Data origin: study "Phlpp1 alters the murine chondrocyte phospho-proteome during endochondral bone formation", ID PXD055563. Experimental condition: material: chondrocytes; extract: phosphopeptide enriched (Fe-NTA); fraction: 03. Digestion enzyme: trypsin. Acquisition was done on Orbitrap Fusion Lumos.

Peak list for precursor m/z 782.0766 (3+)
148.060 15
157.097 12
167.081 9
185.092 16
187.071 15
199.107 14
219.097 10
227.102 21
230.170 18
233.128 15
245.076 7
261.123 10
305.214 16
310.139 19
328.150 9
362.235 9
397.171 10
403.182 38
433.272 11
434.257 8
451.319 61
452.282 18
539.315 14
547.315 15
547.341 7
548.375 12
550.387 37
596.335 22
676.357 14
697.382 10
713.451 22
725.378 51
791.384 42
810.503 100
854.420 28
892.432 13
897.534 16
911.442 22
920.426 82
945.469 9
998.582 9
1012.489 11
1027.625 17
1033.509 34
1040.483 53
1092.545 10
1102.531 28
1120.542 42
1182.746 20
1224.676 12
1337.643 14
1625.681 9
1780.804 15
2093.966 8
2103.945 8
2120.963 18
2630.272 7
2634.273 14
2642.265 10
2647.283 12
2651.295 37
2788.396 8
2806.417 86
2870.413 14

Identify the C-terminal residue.
Lysine, symbol K.

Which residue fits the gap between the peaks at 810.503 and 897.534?
A gap of 87.031 fits serine (S), residue mass 87.032.

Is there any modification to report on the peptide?
Yes. Modification entry: a TMTpro tag on the N-terminus and a TMTpro tag on K16.

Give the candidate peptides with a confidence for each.
(tmtpro)-GANEDELSPETSPYVK(tmtpro) [almost certain, 99%]

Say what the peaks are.
810.503  y(4)
920.426  b(6)
451.319  y(1)
1120.542  b(8)
791.384  b(5)
550.387  y(2)
1033.509  b(7)
1102.531  b(8)-H2O
713.451  y(3)
310.139  int(PET-H2O)
897.534  y(5)
305.214  cleaved tag
547.315  b(3)
676.357  b(4)
892.432  a(6)
1224.676  y(8)
433.272  b(2)
1092.545  a(8)
362.235  b(1)
998.582  y(6)
328.150  int(PET)